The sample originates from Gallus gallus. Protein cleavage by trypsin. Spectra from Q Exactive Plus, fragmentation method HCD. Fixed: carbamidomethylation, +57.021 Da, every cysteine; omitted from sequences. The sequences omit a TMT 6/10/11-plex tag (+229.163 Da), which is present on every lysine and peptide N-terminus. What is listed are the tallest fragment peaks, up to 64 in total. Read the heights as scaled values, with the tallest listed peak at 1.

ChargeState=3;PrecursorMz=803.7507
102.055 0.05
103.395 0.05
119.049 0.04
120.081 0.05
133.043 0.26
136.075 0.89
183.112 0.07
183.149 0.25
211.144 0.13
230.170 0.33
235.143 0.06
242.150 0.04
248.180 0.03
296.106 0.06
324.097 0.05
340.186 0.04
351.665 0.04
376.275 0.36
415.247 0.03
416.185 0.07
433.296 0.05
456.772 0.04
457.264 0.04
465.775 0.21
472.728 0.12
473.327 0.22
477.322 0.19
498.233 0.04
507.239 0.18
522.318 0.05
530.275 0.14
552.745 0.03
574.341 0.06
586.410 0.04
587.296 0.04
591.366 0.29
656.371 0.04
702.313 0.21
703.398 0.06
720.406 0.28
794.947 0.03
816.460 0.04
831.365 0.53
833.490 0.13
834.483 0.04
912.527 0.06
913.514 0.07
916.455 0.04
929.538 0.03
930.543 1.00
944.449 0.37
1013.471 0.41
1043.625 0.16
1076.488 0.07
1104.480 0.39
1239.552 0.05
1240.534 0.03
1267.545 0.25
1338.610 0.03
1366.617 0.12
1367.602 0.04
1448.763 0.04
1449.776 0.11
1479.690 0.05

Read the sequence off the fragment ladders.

A precursor at m/z 803.7507 with charge 3+ means a neutral mass of 2408.230 Da.

y ions: C-terminus first, starting mass water plus a proton (19.018):
y1 376.275: +357.257 = K(+229.16)
y2 477.322: +101.047 = T
y3 591.366: +114.044 = N
y4 720.406: +129.040 = E
y5 833.490: +113.084 = L/I
y6 930.543: +97.053 = P
y7 1043.625: +113.082 = L/I
Gap from the last y ion to MH+: 1365.61 = an unresolved gap

b ions: N-terminus first, starting mass one proton (1.007):
b2 415.247: +414.240 = a gap that fits A + N, or G + Q, after taking off the terminal +229.16 (order open)
b3 530.275: +115.028 = D
b4 587.296: +57.021 = G
b6 831.365: +244.069 = a gap that fits D + E, or M(+15.99) + P (order open)
b7 944.449: +113.084 = L/I
b8 1104.480: +160.031 = C(+57.02)
b9 1267.545: +163.065 = Y
b10 1366.617: +99.072 = V
b11 1479.690: +113.073 = L/I

Result: (414.240 Da)DG(244.069 Da)LCYVLPLENTK, incomplete where a mass is shown. Mass does not tell L from I, so L stands for either.

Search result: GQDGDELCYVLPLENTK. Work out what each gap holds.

414.240 = [TMT6plex]-GQ (calculated 414.243)
244.069 = DE (calculated 244.070)
Total: 2408.230 Da calculated, 2408.230 Da from the precursor.

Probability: 99%
Assignments:
376.275 y1
477.322 y2
591.366 y3
720.406 y4
833.490 y5
930.543 y6
465.775 y6++
1043.625 y7
522.318 y7++
415.247 b2
530.275 b3
587.296 b4
831.365 b6
944.449 b7
1104.480 b8
1267.545 b9
1366.617 b10
1479.690 b11
574.341 y3-NH3
816.460 y5-NH3
912.527 y6-H2O
913.514 y6-NH3
456.772 y6-H2O++
457.264 y6-NH3++
1448.763 y10-NH3
916.455 a7
1076.488 a8
1239.552 a9
1338.610 a10
183.149 int LP-CO
211.144 int LP
296.106 int CY-CO
324.097 int CY
340.186 int PLE
102.055 imm. E
133.043 imm. C(cam)
136.075 imm. Y
230.170 cleaved tag